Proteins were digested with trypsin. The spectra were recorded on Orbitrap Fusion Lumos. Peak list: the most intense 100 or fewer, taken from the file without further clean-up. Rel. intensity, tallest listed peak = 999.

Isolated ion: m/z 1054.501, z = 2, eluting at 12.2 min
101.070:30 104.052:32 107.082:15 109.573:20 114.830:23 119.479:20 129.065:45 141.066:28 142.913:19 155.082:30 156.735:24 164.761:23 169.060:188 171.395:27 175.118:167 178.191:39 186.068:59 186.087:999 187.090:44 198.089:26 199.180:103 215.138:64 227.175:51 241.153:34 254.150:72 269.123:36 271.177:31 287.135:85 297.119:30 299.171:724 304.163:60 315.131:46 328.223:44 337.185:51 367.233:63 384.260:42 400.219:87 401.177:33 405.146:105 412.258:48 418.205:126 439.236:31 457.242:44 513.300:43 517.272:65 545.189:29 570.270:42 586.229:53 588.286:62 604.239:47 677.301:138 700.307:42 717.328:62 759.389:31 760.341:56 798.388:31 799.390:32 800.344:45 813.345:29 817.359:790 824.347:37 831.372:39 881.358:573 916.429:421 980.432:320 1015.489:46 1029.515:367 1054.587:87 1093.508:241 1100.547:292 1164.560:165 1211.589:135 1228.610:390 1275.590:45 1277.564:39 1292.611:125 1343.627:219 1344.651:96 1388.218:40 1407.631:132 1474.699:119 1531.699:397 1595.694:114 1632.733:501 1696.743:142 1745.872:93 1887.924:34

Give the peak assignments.
101.07 = Q immonium | 104.05 = M immonium | 169.06 = b2-NH3 | 175.12 = y1 | 186.09 = b2 | 187.09 = b2 iso1 | 199.18 = int. LI-CO | 215.14 = int. IT | 227.18 = int. LI | 271.18 = a3 | 287.14 = y2-NH3 | 299.17 = b3 | 304.16 = y2 | 315.13 = int. DQA | 328.22 = int. LIT | 384.26 = a4 | 401.18 = y3-NH3 | 405.15 = int. TGMD | 412.26 = b4 | 418.21 = y3 | 513.30 = b5 | 517.27 = y4 | 677.30 = y5 | 760.34 = y6-CH4SO | 798.39 = b8-H2O | 799.39 = b8-H2O iso1 | 817.36 = y7-CH4SO | 824.35 = y6 | 881.36 = y7 | 916.43 = y8-CH4SO | 980.43 = y8 | 1015.49 = b10 | 1029.52 = y9-CH4SO | 1093.51 = y9 | 1100.55 = y10-CH4SO | 1164.56 = y10 | 1228.61 = y11-CH4SO | 1275.59 = y11-NH3 | 1292.61 = y11 | 1343.63 = y12-CH4SO | 1407.63 = y12 | 1531.70 = y14-CH4SO | 1595.69 = y14 | 1632.73 = y15-CH4SO | 1696.74 = y15

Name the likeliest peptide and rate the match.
{"GQLITGMDQALVGM(ox)C(cam)VNER": 0.99}